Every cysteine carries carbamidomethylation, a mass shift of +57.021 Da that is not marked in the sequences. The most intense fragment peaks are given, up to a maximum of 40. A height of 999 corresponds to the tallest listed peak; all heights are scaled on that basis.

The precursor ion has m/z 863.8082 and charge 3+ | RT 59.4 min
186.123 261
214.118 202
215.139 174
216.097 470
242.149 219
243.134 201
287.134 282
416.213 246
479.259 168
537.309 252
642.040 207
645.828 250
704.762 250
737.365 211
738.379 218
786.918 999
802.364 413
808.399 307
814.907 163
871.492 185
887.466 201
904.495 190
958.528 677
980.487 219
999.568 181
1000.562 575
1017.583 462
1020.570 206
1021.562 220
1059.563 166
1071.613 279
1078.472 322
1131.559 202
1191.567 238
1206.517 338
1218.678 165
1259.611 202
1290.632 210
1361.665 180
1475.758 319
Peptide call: QQLNIHGLLPPCFISQDIQVLR [0.90]
Formula: C116H189N33O32S
Calculated mass: 2588.3897 Da
Precursor mass error: +5.0 ppm
Cleavages seen: 7 of 21
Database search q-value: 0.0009
Protein: Malic enzyme (ME1, A0A8C0MKN3)
Location: 36-57
Species: Canis lupus
Order taken from the database: Q1-L8, P11-C12, Q16-R22
Annotation: 871.49 [y7+], 958.53 [y8+], 1071.61 [y9+], 1218.68 [y10+], 1475.76 [y12+], 738.38 [y12++], 786.92 [y13++], 904.50 [b8+], 1017.58 [b9+], 1361.67 [y11-NH3+], 887.47 [b8-NH3+], 999.57 [b9-H2O+], 1000.56 [b9-NH3+], 216.10 [internal SQ], 242.15 [internal QL]

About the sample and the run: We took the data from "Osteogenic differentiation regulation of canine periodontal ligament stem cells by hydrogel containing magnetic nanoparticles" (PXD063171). Organism of origin: Canis lupus lupus. Recorded for this sample: material: periodontal ligament stem cells. Protein cleavage by trypsin. What were the spectra measured on? Q Exactive.